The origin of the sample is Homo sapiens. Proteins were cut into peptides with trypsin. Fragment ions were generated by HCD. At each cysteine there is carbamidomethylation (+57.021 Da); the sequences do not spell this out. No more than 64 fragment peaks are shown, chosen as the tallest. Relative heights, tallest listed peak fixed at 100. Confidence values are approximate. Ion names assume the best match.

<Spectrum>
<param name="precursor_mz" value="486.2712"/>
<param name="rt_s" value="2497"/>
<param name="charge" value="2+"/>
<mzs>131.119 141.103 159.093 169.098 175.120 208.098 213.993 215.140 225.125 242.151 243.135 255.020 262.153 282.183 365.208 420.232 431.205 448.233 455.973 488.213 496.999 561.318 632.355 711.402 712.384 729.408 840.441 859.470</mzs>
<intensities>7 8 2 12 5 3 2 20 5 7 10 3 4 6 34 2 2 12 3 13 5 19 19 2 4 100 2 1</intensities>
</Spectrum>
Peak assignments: 175.120 (y1 +R), 262.153 (y2 +S), 448.233 (y3 +W), 561.318 (y4 +L), 632.355 (y5 +A), 729.408 (y6 +P), 365.208 (y6²⁺), 243.135 (b2 +IQ[+0.9840]), 431.205 (y3-NH3), 711.402 (y6-H2O), 712.384 (y6-NH3), 840.441 (y7-H2O), 225.125 (b2-H2O), 215.140 (a2), 141.103 (int PA-CO), 169.098 (int PA), 282.183 (int PAL), 159.093 (Imm-W)
Candidates:
- IQ[+0.9840]PALWSR | 90%
- IQPALWSR isolated at M+1 | 5%
PTMs: deamidation on Q2
Error: +4.4 ppm
Explained intensity: 85%
Protein match: Transcription factor ETV7 (ETV7, Q9Y603)
Location: 49-56
Protein's organism: Homo sapiens
Measured neutral mass: 970.528 Da
Stretches of unproven order: I1-Q2